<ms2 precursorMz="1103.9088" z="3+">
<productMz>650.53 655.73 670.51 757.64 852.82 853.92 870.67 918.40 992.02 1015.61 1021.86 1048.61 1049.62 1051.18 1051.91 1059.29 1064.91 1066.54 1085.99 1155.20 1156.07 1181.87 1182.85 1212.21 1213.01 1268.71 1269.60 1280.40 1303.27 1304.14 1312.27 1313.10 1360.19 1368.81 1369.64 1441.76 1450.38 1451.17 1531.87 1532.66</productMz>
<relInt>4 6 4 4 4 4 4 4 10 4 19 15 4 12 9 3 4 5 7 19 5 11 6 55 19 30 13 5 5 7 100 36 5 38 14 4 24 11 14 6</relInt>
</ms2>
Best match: TFYYLSLNNVLFEGILLKPSM[Oxidation]VTPGADYK
Estimated confidence: 90%
PTMs: oxidation on M21 | Elemental formula: C156H237N33O44S | Calculated monoisotopic mass: 3308.7043 Da | Precursor error: +0.1 ppm | Intensity explained: 4% | Bonds covered: 1 of 28 | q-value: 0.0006 | From protein: Fructose-bisphosphate aldolase (SELMODRAFT_227983, D8RHD1) | Location: 241-269 | Protein's organism: Selaginella moellendorffii | Residues whose order the peaks leave open: T1-V22, T23-K29
Assignments:
| m/z | ion |
|---|---|
| 992.02 | y18(2+) or b17-18(2+) |
| 1066.54 | y10-18 |
| 1280.40 | b22(2+) |

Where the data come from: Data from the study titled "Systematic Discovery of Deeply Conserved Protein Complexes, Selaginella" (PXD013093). The sample originates from Selaginella moellendorffii. Experimental condition: run type: fraction series; material: green tissue; extract: native protein extract, size exclusion chromatography; fraction: SEC fraction 23. The digestion used trypsin. The experiment used Orbitrap Fusion Lumos as its mass spectrometer. Fragment masses are of low resolution, good to about 0.5 m/z.